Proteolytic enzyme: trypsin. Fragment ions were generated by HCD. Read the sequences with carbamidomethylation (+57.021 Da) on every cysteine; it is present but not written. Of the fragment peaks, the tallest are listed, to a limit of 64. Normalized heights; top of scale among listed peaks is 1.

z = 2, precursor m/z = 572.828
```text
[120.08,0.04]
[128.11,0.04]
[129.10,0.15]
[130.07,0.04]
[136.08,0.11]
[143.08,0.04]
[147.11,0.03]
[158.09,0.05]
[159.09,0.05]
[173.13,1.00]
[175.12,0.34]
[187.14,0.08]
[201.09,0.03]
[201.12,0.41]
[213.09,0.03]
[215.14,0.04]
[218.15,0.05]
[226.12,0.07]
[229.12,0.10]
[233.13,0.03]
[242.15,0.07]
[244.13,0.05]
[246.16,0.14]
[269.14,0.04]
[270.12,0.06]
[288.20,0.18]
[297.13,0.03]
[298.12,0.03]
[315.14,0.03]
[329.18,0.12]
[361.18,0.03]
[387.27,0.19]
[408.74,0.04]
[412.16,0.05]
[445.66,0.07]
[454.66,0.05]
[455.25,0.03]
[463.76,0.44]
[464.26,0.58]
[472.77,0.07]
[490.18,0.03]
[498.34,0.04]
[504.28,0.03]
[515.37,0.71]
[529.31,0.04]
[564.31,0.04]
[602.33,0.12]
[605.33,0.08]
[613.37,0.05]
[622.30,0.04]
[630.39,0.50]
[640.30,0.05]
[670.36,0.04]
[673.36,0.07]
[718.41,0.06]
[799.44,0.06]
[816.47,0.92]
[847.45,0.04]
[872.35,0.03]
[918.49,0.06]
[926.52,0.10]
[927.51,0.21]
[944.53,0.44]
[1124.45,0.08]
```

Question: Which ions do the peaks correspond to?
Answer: 175.12 y1 +R | 288.20 y2 +L | 387.27 y3 +V | 515.37 y4 +K | 630.39 y5 +D | 816.47 y6 +W | 408.74 y6(2+) | 944.53 y7 +Q | 472.77 y7(2+) | 529.31 y8(2+) +L | 201.12 b2 +SL | 329.18 b3 +Q | 158.09 y1-NH3 | 498.34 y4-NH3 | 613.37 y5-NH3 | 799.44 y6-NH3 | 926.52 y7-H2O | 927.51 y7-NH3 | 463.76 y7-H2O(2+) | 464.26 y7-NH3(2+) | 173.13 a2 | 564.31 precursor-NH3(2+) | 242.15 LQ internal | 244.13 DK internal | 315.14 QW internal | 159.09 imm(W)

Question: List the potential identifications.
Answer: SLQWDKVLR - 0.99

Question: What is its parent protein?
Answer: N-acetylgalactosamine kinase (GALK2, Q01415), residues 259 to 267.

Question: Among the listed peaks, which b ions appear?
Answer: b2 and b3.